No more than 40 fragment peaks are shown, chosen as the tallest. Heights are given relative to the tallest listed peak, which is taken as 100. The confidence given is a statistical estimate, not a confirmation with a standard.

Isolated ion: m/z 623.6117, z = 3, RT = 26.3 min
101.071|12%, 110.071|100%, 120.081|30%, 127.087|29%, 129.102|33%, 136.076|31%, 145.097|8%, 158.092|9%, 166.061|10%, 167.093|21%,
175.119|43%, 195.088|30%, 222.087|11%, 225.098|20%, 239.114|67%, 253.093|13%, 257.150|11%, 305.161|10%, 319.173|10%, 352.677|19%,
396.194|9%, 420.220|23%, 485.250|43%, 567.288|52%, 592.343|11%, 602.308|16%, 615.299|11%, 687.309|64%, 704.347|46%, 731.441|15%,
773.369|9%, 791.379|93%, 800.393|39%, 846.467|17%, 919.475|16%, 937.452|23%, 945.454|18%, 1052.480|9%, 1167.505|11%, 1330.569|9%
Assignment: THTAQYDDHISDYFR
Est. probability: 0.99
Mass error: +0.4 ppm | Bonds covered: 9 of 14 | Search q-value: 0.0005 | Protein: Bifunctional purine biosynthesis protein ATIC (O3P69_017433, A0AAW0TWC8) | Residues: 181-195 | Cleavage: one end was not made by the enzyme | Stretches of unproven order: T1-H2, T3-Q5, S11-D12, Y13-F14
Fragment annotation: 175.119 is y1, 485.250 is y3, 687.309 is y5, 800.393 is y6, 937.452 is y7, 1052.480 is y8, 1167.505 is y9, 1330.569 is y10, 239.114 is b2, 158.092 is y1-NH3, 305.161 is y2-NH3, 225.098 is internal-DH-CO, 253.093 is internal-DH, 101.071 is Q immonium, 110.071 is H immonium, 120.081 is F immonium, 136.076 is Y immonium

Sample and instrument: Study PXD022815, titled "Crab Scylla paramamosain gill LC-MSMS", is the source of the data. Origin (species): Scylla paramamosain. The peptides result from digestion with trypsin. The peptide ions were fragmented by HCD; the mass spectrometer was Orbitrap Fusion Lumos.